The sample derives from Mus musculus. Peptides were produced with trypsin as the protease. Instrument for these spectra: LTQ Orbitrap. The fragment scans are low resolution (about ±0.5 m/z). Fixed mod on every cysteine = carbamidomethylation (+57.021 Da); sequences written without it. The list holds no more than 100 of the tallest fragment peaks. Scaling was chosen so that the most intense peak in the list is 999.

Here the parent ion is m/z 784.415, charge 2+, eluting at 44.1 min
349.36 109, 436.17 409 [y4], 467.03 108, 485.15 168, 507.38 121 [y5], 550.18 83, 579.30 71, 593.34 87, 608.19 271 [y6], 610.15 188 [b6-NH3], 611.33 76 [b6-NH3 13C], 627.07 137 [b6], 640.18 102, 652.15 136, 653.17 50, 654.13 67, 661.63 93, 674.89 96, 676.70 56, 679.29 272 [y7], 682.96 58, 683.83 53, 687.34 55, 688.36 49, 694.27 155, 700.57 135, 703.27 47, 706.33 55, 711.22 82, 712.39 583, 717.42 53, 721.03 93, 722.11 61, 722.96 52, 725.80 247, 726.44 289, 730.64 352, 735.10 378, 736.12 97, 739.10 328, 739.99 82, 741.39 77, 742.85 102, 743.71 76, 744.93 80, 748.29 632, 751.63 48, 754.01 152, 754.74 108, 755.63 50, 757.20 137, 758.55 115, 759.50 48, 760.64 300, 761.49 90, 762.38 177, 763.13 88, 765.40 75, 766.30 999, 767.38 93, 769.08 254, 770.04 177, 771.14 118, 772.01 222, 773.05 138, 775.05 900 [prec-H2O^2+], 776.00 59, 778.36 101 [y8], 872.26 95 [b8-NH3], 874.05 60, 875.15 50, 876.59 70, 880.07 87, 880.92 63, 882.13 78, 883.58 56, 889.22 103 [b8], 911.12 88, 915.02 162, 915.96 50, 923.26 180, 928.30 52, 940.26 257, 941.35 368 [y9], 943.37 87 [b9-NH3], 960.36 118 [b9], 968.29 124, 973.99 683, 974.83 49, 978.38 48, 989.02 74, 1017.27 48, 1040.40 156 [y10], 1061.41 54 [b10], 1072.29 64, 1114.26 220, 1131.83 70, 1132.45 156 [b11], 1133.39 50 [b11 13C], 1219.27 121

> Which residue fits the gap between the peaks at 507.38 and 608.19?
The difference is 100.81, which corresponds to threonine (T), residue mass 101.05.

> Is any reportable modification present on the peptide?
Yes, the peptide is modified: a heavy SILAC label on R15.

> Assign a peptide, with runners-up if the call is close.
  AVDNQVYVATASPAR[Label:13C(6)]: 99%